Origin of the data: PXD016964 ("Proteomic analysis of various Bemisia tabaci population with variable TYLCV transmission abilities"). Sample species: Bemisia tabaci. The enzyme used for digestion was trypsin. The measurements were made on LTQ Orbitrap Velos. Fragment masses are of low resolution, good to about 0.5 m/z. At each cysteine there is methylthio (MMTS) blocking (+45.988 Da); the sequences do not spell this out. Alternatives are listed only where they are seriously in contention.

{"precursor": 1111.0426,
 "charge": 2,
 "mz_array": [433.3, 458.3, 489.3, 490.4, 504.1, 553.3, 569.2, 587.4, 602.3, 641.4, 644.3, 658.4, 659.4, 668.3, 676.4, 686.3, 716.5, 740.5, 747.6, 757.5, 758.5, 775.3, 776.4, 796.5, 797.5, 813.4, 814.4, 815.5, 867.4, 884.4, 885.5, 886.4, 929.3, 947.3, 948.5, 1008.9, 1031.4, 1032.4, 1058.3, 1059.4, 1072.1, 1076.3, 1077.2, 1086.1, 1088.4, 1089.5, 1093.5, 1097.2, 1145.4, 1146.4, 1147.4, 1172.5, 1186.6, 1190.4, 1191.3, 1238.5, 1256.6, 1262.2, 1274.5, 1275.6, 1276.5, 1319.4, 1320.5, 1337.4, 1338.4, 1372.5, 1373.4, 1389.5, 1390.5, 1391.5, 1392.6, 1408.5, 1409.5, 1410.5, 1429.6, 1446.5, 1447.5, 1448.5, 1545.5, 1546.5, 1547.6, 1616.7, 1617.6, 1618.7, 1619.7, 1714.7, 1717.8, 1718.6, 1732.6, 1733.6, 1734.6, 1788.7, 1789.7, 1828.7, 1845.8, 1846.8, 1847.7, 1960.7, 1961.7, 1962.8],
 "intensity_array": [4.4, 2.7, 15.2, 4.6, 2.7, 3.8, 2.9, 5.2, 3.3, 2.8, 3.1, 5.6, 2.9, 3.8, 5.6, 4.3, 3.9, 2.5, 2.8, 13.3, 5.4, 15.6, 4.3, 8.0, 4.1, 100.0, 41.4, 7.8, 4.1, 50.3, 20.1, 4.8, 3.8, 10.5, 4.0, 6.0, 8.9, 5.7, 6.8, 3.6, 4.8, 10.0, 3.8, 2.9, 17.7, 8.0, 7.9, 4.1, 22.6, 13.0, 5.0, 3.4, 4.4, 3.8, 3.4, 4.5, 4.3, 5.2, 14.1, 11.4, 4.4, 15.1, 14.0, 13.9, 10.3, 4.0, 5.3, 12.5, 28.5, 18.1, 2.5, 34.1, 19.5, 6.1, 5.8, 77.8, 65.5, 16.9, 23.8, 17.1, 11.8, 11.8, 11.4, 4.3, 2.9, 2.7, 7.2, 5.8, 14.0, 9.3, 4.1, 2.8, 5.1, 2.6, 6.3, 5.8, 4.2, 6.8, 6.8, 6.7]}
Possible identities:
  FGLDATAVGDEGGFAPNILDNK (99%)
Modifications: none; Monoisotopic mass: 2220.0699 Da; Precursor mass error: +0.3 ppm; Explained intensity: 80%; Backbone bonds with an ion: 17 of 21; Taxon: Bemisia tabaci; Residues the ladder does not order: F1-G2, L3-D4, P16-N17, N21-K22
Annotation: 489.3 [y4]; 490.4 [y4 isotope]; 504.1 [b5]; 602.3 [y5]; 775.3 [b8]; 776.4 [b8 isotope]; 813.4 [y7]; 814.4 [y7 isotope]; 884.4 [y8]; 885.5 [y8 isotope]; 929.3 [b10-H2O]; 947.3 [b10]; 948.5 [b10 isotope]; 1008.9 [y20²⁺]; 1031.4 [y9]; 1032.4 [y9 isotope]; 1058.3 [b11-H2O]; 1059.4 [b11-H2O isotope]; 1076.3 [b11]; 1077.2 [b11 isotope]; 1088.4 [y10]; 1089.5 [y10 isotope]; 1145.4 [y11]; 1146.4 [y11 isotope]; 1172.5 [b13-H2O]; 1190.4 [b13]; 1191.3 [b13 isotope]; 1256.6 [y12-H2O]; 1274.5 [y12]; 1275.6 [y12 isotope]; 1319.4 [b14-H2O]; 1320.5 [b14-H2O isotope]; 1337.4 [b14]; 1338.4 [b14 isotope]; 1372.5 [y13-NH3]; 1389.5 [y13]; 1390.5 [b15-H2O]; 1391.5 [b15-H2O isotope]; 1408.5 [b15]; 1409.5 [b15 isotope]; 1429.6 [y14-NH3]; 1446.5 [y14]; 1447.5 [y14 isotope]; 1545.5 [y15]; 1546.5 [y15 isotope]; 1616.7 [y16]; 1617.6 [y16 isotope]; 1714.7 [b18-H2O]; 1717.8 [y17]; 1718.6 [y17 isotope]; 1732.6 [b18]; 1733.6 [b18 isotope]; 1788.7 [y18]; 1828.7 [b19-NH3]; 1845.8 [b19]; 1846.8 [b19 isotope]; 1960.7 [b20]; 1961.7 [b20 isotope]